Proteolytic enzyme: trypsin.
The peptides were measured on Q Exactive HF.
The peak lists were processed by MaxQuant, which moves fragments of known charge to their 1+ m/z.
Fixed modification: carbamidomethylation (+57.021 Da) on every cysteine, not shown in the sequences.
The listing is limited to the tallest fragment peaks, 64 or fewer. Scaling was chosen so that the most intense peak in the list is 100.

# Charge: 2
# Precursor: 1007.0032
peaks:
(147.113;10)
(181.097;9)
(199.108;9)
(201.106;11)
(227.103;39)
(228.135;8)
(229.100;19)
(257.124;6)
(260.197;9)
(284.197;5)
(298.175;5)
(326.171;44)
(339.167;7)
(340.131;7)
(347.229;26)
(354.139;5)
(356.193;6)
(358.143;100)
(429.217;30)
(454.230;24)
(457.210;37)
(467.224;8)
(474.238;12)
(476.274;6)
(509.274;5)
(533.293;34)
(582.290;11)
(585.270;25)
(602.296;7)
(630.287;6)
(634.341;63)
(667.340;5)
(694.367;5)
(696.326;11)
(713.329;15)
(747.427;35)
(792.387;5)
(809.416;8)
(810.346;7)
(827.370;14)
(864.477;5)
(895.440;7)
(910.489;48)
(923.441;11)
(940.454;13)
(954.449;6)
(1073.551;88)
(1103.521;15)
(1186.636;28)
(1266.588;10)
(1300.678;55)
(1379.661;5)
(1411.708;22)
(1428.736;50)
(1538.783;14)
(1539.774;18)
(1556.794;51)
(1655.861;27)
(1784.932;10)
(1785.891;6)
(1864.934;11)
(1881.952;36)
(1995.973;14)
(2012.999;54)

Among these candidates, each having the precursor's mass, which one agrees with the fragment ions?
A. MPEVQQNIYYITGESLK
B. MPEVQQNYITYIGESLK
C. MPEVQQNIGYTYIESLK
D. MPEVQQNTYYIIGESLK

Which one? A, MPEVQQNIYYITGESLK. Matched b and y ion counts: 25 for A, 20 for B, 19 for C and 18 for D.

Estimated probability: 99%
Peaks accounted for:
147.113: y1
199.108: int PE-28
201.106: a2
227.103: int PE
228.135: int VQ
229.100: b2
257.124: int QQ
260.197: y2
326.171: int PEV
340.131: b3-18
347.229: y3
356.193: int VQQ
358.143: b3
429.217: a4
454.230: int PEVQ
457.210: b4
476.274: y4
533.293: y5
582.290: int PEVQQ
585.270: b5
634.341: y6
696.326: int PEVQQN
713.329: b6
747.427: y7
810.346: b7-17
827.370: b7
910.489: y8
940.454: b8
1073.551: y9
1103.521: b9
1186.636: y10
1266.588: b10
1300.678: y11
1379.661: b11
1411.708: y12-17
1428.736: y12
1538.783: y13-18
1539.774: y13-17
1556.794: y13
1655.861: y14
1864.934: y16-17
1881.952: y16
2012.999: parent